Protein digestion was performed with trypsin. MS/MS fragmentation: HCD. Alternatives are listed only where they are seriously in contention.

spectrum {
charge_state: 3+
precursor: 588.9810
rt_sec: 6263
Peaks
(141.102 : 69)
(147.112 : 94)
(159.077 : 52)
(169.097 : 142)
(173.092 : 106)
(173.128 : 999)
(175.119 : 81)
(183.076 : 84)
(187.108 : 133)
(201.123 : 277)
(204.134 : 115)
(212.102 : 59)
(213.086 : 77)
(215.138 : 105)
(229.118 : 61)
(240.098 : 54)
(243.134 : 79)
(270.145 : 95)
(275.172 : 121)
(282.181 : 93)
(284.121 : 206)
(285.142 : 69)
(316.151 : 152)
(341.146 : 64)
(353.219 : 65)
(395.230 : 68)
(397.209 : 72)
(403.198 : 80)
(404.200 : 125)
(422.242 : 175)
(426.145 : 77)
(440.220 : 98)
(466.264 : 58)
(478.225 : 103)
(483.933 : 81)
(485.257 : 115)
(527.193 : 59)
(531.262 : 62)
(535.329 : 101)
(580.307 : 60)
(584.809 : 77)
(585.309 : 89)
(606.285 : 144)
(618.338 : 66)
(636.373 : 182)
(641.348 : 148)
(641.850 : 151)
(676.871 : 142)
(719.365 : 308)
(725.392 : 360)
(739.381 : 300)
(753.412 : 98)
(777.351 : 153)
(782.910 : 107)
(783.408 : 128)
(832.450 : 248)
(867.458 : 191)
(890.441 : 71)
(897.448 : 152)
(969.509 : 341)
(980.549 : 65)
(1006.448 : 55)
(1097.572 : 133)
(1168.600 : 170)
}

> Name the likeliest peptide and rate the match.
SLDPALAQHLLQSSER (prob. 99%)

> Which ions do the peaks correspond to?
a2 = 173.128, y13^2+ = 725.392, y8 = 969.509, y6 = 719.365, b2 = 201.123, y7 = 832.450, DPA internal = 284.121, y10 = 1168.600, b3 = 316.151, y11^2+ M+1 = 641.850, y11^2+ = 641.348, y5 = 606.285, y12^2+ = 676.871, PA internal = 169.097, y9 = 1097.572, y14^2+ M+1 = 783.408, y8^2+ = 485.257, y14^2+ = 782.910, y4 = 478.225, PAL internal = 282.181, y10^2+ M+1 = 585.309, y13^3+ = 483.933, y1 = 175.119, DP internal = 213.086, y10^2+ = 584.809, LDPA internal = 397.209, PA-CO internal = 141.102, PALAQH internal = 618.338, PALA internal = 353.219, LD internal = 229.118